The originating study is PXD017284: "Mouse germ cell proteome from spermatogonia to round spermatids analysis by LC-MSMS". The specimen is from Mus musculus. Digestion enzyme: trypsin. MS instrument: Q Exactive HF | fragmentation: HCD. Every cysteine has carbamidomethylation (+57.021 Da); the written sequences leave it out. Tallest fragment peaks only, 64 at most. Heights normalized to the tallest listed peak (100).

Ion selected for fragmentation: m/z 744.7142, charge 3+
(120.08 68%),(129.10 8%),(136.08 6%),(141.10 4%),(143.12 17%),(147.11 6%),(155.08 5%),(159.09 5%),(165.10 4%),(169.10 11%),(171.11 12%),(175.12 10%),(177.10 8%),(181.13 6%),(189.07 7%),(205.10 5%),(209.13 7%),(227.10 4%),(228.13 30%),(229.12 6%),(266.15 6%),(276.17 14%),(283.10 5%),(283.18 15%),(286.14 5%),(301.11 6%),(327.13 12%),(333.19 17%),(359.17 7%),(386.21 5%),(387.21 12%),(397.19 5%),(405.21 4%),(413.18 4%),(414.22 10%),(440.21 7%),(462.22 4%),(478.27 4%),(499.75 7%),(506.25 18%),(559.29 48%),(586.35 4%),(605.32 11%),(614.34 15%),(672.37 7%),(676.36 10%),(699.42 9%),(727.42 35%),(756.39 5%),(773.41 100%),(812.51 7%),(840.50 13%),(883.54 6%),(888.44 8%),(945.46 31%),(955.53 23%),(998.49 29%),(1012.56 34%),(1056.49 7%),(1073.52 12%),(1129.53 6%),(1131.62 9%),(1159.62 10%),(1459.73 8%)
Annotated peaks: 175.12 is y1, 276.17 is y2, 405.21 is y3, 506.25 is y4, 605.32 is y5, 676.36 is y6, 773.41 is y7, 387.21 is y7++, 888.44 is y8, 945.46 is y9, 1073.52 is y10, 614.34 is b6, 727.42 is b7, 840.50 is b8, 955.53 is b9, 478.27 is b9++, 1012.56 is b10, 1159.62 is b11, 1459.73 is b14, 756.39 is y7-NH3, 1056.49 is y10-NH3, 586.35 is a6, 699.42 is a7, 812.51 is a8, 1131.62 is a11, 141.10 is PA-CO internal, 143.12 is AV-CO internal, 169.10 is PA internal, 171.11 is AV internal, 177.10 is GF-CO internal, 205.10 is GF internal, 229.12 is LD internal, 286.14 is LDG internal, 301.11 is QGD internal, 120.08 is Imm-F
Best hit: RPVGGFLLDGFQGDPAVTETR (99%)
Modified residues: none; Formula: C99H154N28O31; Theoretical neutral mass: 2231.1335 Da; Matched intensity: 66%; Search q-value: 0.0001; Species: Mus musculus; Neutral mass: 2231.121 Da; Residues whose order the peaks leave open: R1-F6